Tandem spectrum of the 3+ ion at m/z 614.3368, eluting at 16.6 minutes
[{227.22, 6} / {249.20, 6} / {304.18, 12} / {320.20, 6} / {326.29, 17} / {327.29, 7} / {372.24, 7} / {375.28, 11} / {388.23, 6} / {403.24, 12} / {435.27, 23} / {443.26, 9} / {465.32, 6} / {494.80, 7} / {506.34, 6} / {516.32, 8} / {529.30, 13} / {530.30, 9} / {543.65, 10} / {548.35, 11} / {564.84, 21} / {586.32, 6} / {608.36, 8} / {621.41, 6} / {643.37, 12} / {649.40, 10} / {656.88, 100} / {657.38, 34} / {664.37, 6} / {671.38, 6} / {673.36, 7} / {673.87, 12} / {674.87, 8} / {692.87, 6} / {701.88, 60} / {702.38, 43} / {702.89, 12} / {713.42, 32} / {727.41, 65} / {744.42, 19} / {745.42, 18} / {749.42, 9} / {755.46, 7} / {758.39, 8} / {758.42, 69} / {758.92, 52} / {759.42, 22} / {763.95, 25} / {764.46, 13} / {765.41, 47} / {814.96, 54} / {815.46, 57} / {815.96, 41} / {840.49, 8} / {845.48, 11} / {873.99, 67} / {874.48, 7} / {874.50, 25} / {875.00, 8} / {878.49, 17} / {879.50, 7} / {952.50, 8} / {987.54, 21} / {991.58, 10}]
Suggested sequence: VIILGDSGVGK[Carboxymethyl]TSLMHR [moderate]
Neutral mass: 1839.989 Da
Peak identities:
[{227.22, 6} unknown / {249.20, 6} unknown / {304.18, 12} unknown / {320.20, 6} unknown / {326.29, 17} b(3) / {327.29, 7} unknown / {372.24, 7} unknown / {375.28, 11} unknown / {388.23, 6} unknown / {403.24, 12} unknown / {435.27, 23} unknown / {443.26, 9} y(3) / {465.32, 6} unknown / {494.80, 7} unknown / {506.34, 6} unknown / {516.32, 8} unknown / {529.30, 13} unknown / {530.30, 9} unknown / {543.65, 10} y(9)(2+) or y(15)(3+) / {548.35, 11} unknown / {564.84, 21} unknown / {586.32, 6} unknown / {608.36, 8} unknown / {621.41, 6} unknown / {643.37, 12} y(5) / {649.40, 10} unknown / {656.88, 100} unknown / {657.38, 34} unknown / {664.37, 6} y(12)-18(2+) / {671.38, 6} unknown / {673.36, 7} y(12)(2+) / {673.87, 12} unknown / {674.87, 8} unknown / {692.87, 6} y(13)-18(2+) / {701.88, 60} y(13)(2+) / {702.38, 43} unknown / {702.89, 12} unknown / {713.42, 32} unknown / {727.41, 65} unknown / {744.42, 19} y(6) / {745.42, 18} unknown / {749.42, 9} y(14)-18(2+) / {755.46, 7} b(8) / {758.39, 8} unknown / {758.42, 69} y(14)(2+) / {758.92, 52} unknown / {759.42, 22} unknown / {763.95, 25} unknown / {764.46, 13} unknown / {765.41, 47} b(15)(2+) / {814.96, 54} y(15)(2+) / {815.46, 57} unknown / {815.96, 41} unknown / {840.49, 8} unknown / {845.48, 11} unknown / {873.99, 67} unknown / {874.48, 7} unknown / {874.50, 25} unknown / {875.00, 8} unknown / {878.49, 17} unknown / {879.50, 7} unknown / {952.50, 8} unknown / {987.54, 21} y(8) / {991.58, 10} unknown]

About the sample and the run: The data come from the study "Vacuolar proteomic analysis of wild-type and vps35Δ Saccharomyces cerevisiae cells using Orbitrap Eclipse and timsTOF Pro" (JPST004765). The sample comes from Saccharomyces cerevisiae. Recorded for this sample: strain: BY4741; material: isolated vacuoles; genotype: vps35 deletion; time: stationary phase. The peptides come from proteins digested with trypsin. The fragment scans are low resolution (about ±0.5 m/z).